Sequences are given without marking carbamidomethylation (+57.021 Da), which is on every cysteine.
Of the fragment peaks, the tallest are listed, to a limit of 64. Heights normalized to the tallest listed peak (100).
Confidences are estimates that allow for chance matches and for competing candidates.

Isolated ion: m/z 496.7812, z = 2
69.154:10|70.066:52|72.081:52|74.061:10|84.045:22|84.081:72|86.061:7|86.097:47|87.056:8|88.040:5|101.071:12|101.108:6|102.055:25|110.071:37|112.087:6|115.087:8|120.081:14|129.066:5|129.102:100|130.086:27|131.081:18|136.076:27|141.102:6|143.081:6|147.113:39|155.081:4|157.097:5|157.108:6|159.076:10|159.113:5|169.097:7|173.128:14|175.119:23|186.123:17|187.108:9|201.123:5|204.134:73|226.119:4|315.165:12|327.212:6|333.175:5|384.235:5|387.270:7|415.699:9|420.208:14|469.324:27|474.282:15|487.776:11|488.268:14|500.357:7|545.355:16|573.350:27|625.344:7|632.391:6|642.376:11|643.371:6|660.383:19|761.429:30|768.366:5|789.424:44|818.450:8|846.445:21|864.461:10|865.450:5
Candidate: RAVFVSEGK
Posterior probability: 0.99
Mods: none; Molecular formula: C44H73N13O13; Bonds covered: 6 of 8; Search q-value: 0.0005; Protein match: Coronin-1A (CORO1A, P31146); Organism: Homo sapiens; Observed mass: 991.548 Da; Cleavage: one end was not made by the enzyme; Order not fixed by the main ion series: R1-V3
Ion assignments:
| m/z | ion |
|---|---|
| 72.08 | immonium V |
| 84.05 | immonium E-H2O |
| 84.08 | immonium K-NH3 |
| 101.11 | immonium K |
| 102.06 | immonium E |
| 112.09 | immonium R-NH3 |
| 120.08 | immonium F |
| 129.10 | y1-H2O+ |
| 130.09 | y1-NH3+ |
| 147.11 | y1+ |
| 186.12 | y2-H2O+ |
| 187.11 | y2-NH3+ |
| 204.13 | y2+ |
| 315.17 | y3-H2O+ |
| 327.21 | b3+ |
| 333.18 | y3+ |
| 420.21 | y4+ |
| 474.28 | b4+ |
| 487.78 | prec-H2O++ |
| 488.27 | prec-NH3++ |
| 545.36 | a5+ |
| 573.35 | b5+ |
| 632.39 | a6+ |
| 642.38 | b6-H2O+ |
| 660.38 | b6+ |
| 761.43 | a7+ |
| 789.42 | b7+ |
| 818.45 | a8+ |
| 846.45 | b8+ |

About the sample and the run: Origin (species): Homo sapiens. Label-free proteomics of skin biopsies comparing lesional and normally looking (uninvolved) skin of plaque psoriasis patients with skin of healthy volunteers. Each patient gave a paired lesional and uninvolved biopsy; volunteers gave one biopsy each (5 per group). Differentially expressed proteins were examined for metabolic changes and estrogen-responsive proteins. The sample: material: healthy skin; clinical group: healthy volunteer. Digested with trypsin. Mass spectrometer: Q Exactive. Fragmentation method: HCD.